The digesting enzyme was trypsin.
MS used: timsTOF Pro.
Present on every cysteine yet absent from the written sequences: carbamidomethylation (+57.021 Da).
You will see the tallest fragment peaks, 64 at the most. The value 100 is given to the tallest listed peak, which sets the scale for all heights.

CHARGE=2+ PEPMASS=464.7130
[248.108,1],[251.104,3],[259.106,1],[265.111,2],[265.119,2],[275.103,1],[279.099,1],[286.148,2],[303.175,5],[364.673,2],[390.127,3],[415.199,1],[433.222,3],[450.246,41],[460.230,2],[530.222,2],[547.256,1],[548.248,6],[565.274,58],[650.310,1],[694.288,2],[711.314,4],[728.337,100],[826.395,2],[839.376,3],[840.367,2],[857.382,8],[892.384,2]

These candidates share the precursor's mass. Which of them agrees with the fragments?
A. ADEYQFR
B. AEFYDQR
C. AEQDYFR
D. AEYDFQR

Answer: D (AEYDFQR). How many b and y ions match? 2 for A, 4 for B, 3 for C and 6 for D.

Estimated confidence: 99%
Fragment matches:
int(YD-CO): 251.104
int(YD): 279.099
y2-NH3: 286.148
y2: 303.175
y5 2+: 364.673
y3-NH3: 433.222
y3: 450.246
y4-NH3: 548.248
y4: 565.274
y5-NH3: 711.314
y5: 728.337
y6-H2O: 839.376
y6: 857.382